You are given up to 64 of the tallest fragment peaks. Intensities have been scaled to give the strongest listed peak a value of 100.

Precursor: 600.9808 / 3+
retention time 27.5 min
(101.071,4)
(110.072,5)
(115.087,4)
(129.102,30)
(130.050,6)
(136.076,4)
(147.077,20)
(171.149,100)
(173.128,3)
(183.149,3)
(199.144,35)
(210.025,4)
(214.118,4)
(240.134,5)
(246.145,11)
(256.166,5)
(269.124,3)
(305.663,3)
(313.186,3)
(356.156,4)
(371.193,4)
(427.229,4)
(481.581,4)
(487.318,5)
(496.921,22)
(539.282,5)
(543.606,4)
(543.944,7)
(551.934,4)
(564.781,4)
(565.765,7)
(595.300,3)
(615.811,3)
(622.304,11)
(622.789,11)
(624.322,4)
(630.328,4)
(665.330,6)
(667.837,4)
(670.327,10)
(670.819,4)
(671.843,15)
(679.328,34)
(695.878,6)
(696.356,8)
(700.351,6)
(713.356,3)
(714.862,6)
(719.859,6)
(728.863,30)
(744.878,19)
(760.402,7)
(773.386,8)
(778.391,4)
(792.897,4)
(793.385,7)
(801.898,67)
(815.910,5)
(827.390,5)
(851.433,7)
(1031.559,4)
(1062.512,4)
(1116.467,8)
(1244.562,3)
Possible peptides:
1) VVGGPGSGKGTQC[Carbamidomethyl]EKIVQ [0.99]
PTMs: carbamidomethylation on C13; Precursor error: +0.3 ppm; Bonds covered: 11 of 17; Protein match: Adenylate kinase isoenzyme 1 (AK1, P00568); Observed mass: 1799.921 Da; Specificity: one end was not made by the enzyme; Residues the ladder does not order: G8-K9, G10-E14, K15-I16
Assigned peaks:
Imm-Q: 101.071
y1-NH3: 130.050
y1: 147.077
a2: 171.149
b2: 199.144
int. VGG: 214.118
y2: 246.145
b3: 256.166
int. GGPG: 269.124
b4: 313.186
int. PGSGK: 427.229
y4: 487.318
prec-NH3^3: 595.300
y11-NH3^2: 615.811
y11^2: 624.322
y12^2: 667.837
y13^2: 696.356
y14^2: 744.878
y15^2: 773.386
b16^2: 778.391
y16-H2O^2: 792.897
y16-NH3^2: 793.385
y16^2: 801.898
y17^2: 851.433
y9: 1062.512

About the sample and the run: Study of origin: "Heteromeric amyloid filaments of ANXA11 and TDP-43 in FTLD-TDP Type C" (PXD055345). Source species: Homo sapiens. Conditions of this sample: material: prefrontal cortex, sarkosyl-insoluble filament extract; clinical group: FTLD-TDP type C; extract: sarkosyl-insoluble, chymotrypsin digest; fraction: 2. Digested with chymotrypsin. Instrument: Q Exactive Plus, HCD.